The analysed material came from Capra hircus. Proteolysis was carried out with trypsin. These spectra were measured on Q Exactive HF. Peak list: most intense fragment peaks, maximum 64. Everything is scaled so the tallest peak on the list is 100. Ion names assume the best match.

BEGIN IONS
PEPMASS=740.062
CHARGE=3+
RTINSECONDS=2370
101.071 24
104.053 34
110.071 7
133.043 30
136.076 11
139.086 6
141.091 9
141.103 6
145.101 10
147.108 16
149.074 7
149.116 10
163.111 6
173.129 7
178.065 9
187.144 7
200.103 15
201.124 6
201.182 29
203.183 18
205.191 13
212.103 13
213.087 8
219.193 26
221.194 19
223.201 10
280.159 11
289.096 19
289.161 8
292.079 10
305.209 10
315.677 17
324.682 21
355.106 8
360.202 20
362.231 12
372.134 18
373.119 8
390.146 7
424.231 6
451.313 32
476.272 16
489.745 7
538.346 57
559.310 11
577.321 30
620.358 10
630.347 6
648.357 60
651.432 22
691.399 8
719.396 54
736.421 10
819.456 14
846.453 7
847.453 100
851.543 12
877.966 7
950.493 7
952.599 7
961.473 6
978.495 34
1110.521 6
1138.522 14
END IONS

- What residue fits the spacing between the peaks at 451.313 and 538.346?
  Observed 87.033, residue mass 87.032, matched to serine (S).

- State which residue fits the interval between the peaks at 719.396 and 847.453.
  A difference of 128.057 is observed; it matches glutamine (Q), residue mass 128.059.

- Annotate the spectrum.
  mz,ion
451.313,y1
538.346,y2
651.432,y3
851.543,y5
952.599,y6
362.231,b1
476.272,b2
577.321,b3
648.357,b4
719.396,b5
847.453,b6
978.495,b7
1138.522,b8
559.310,b3-H2O
630.347,b4-H2O
961.473,b7-NH3
691.399,a5
819.456,a6
950.493,a7
1110.521,a8
173.129,internal-LS-CO
200.103,internal-AQ
201.124,internal-LS
289.096,internal-C(cam)Q
292.079,internal-MC(cam)
101.071,Q immonium
104.053,M immonium
133.043,C(cam) immonium
305.209,cleaved tag

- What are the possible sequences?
  (itraq8)-GNTAAQMC(cam)QTLSLSK(itraq8)
Chance of being right: 99%